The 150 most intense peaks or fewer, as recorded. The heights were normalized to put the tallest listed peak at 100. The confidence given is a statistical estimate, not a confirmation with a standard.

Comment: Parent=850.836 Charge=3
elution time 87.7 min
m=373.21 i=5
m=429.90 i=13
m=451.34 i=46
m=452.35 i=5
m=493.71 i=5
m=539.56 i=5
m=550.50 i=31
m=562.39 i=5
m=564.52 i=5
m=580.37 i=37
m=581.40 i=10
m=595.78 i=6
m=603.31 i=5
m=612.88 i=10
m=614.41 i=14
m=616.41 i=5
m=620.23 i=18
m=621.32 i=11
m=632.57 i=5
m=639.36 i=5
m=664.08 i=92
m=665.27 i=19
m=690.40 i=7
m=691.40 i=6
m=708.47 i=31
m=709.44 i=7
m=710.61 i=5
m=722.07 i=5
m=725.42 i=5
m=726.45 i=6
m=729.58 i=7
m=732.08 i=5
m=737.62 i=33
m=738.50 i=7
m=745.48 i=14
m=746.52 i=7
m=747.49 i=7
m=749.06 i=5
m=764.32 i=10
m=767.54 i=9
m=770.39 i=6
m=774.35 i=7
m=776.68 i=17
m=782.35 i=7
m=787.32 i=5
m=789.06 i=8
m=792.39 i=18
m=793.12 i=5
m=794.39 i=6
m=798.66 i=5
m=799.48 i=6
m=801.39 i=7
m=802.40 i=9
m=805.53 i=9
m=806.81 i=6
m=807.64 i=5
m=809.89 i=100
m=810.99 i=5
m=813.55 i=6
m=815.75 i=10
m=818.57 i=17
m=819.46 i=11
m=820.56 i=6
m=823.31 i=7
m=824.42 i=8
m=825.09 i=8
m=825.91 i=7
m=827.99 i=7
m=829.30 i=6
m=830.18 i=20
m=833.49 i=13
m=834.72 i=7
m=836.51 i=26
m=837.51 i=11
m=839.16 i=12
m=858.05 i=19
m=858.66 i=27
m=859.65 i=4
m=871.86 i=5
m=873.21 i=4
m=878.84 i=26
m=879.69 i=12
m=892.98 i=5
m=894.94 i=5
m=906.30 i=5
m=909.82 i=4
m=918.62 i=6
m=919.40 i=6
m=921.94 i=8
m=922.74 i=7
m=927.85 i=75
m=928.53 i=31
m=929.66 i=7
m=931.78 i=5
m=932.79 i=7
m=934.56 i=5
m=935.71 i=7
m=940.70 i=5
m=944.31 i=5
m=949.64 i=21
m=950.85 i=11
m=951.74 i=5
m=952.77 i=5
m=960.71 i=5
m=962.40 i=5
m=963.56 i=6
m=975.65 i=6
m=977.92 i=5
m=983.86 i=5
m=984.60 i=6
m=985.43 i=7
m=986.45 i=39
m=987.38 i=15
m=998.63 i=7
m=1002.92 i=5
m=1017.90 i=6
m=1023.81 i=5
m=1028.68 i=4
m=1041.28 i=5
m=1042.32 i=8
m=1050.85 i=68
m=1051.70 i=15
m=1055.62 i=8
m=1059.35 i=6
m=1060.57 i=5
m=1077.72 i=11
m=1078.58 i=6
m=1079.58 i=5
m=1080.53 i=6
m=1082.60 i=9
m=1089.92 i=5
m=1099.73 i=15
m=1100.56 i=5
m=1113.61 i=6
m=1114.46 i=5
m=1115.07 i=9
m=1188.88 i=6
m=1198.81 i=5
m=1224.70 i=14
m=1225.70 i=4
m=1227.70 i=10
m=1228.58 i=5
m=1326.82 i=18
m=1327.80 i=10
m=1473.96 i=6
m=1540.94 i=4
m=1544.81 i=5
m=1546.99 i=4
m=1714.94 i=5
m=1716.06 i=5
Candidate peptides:
#1 [TMTpro]-AQQLLQLQVFQLQQEK[TMTpro]	99%
Mods: a TMTpro tag on the N-terminus and a TMTpro tag on K16 | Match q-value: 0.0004 | Protein match: Leucine zipper putative tumor suppressor 2 (LZTS2, Q9BRK4) | Measured neutral mass: 2549.486 Da
Peak annotations: 429.90 -> b5++ | 451.34 -> y1 | 452.35 -> y1 13C | 550.50 -> b7++ | 562.39 -> y2-H2O | 580.37 -> y2 | 581.40 -> y2 13C | 612.88 -> y7++ | 614.41 -> b3-H2O or b8++ | 664.08 -> b9++ | 690.40 -> y3-H2O | 708.47 -> y3 | 709.44 -> y3 13C | 726.45 -> y9++ | 737.62 -> b10++ | 745.48 -> b4 | 746.52 -> b4 13C | 792.39 -> b11-H2O++ | 818.57 -> y4-H2O | 836.51 -> y4 | 837.51 -> y4 13C | 858.05 -> b12++ | 921.94 -> b13++ | 949.64 -> y5 | 986.45 -> b14++ | 1050.85 -> b15++ | 1077.72 -> y6 | 1078.58 -> y6 13C | 1082.60 -> b7-NH3 | 1099.73 -> b7 | 1100.56 -> b7 13C | 1224.70 -> y7 | 1225.70 -> y7 13C | 1227.70 -> b8 | 1228.58 -> b8 13C | 1326.82 -> b9 | 1327.80 -> b9 13C | 1473.96 -> b10 | 1714.94 -> b12 | 1716.06 -> b12 13C

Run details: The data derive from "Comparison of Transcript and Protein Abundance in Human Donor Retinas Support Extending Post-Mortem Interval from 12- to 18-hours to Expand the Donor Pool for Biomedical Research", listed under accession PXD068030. organism=Homo sapiens. Sample details: material: retina (macular punch inferior to fovea); mixed in multiplex: post-mortem interval 12 h and 18 h, 7 donors; fraction: high pH fraction 34% acetonitrile. Proteins were cut into peptides with trypsin. Fragmentation: CID; instrument: Orbitrap Eclipse. MS2 resolution: low (0.5 m/z tolerance).